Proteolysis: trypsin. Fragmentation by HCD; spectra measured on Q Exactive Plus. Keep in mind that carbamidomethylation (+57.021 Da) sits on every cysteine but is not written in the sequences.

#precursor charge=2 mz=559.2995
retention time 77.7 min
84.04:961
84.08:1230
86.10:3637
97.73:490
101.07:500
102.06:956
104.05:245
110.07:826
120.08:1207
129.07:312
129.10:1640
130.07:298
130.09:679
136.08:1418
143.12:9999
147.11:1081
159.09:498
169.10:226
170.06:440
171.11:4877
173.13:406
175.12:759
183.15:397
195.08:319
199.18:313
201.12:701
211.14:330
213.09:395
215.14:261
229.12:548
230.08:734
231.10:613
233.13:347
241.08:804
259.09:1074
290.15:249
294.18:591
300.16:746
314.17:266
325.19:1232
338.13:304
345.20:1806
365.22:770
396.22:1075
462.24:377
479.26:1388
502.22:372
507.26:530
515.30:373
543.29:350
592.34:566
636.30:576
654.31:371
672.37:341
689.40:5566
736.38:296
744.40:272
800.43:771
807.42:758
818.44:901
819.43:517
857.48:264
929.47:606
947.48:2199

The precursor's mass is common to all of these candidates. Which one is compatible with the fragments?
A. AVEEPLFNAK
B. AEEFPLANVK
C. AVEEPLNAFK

Candidate C.

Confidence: very strong
Assignments: immonium E-18 (84.04); immonium K-17 (84.08); immonium L/I (86.10); immonium E (102.06); immonium F (120.08); y_1-18 (129.10); y_1-17 (130.09); a_2 (143.12); y_1 (147.11); b_2 (171.11); PL-28 internal (183.15); VE-28 internal (201.12); PL internal (211.14); VE internal (229.12); EE-28 internal (231.10); EE-18 internal (241.08); EE internal (259.09); y_2 (294.18); b_3 (300.16); PLN internal (325.19); y_6(2+) (345.20); y_3 (365.22); PLNA internal (396.22); y_4-17 (462.24); y_4 (479.26); PLNAF internal (543.29); y_5 (592.34); y_6-17 (672.37); y_6 (689.40); y_7-18 (800.43); y_7 (818.44); y_8-18 (929.47); y_8 (947.48)